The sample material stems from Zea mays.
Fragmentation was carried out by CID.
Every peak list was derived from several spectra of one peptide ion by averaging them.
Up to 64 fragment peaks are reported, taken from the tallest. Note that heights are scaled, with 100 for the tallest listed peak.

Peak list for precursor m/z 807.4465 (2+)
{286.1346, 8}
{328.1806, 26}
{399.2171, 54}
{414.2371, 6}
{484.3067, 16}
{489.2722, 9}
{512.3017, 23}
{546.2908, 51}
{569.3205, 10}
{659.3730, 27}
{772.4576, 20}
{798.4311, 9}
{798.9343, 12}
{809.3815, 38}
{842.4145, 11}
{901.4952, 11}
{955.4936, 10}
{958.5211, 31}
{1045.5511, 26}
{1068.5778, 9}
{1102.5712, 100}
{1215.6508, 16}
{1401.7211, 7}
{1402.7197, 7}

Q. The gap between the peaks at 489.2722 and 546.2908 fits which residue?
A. Subtraction gives 57.0186, which matches the residue mass of glycine (G) (57.0215).

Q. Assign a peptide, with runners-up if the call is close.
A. LVDAIGSGELLGSVQR
Confidence: 99%
Other candidates: nothing close

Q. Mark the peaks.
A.
* 286.13 = internal VDA
* 328.18 = b3
* 399.22 = b4
* 484.31 = a5
* 489.27 = y4
* 512.30 = b5
* 546.29 = y5
* 569.32 = b6
* 659.37 = y6
* 772.46 = y7
* 798.43 = p-H2O 2+
* 798.93 = p-H2O 2+ isotope
* 842.41 = b9
* 901.50 = y8
* 955.49 = b10
* 958.52 = y9
* 1045.55 = y10
* 1068.58 = b11
* 1102.57 = y11
* 1215.65 = y12
* 1401.72 = y14
* 1402.72 = y14 isotope

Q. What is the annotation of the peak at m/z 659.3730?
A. The ion y6 accounts for m/z 659.3730: the last 6 residues (LGSVQR), charge 1+.

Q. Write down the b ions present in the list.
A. b3, b4, b5, b6, b9, b10 and b11.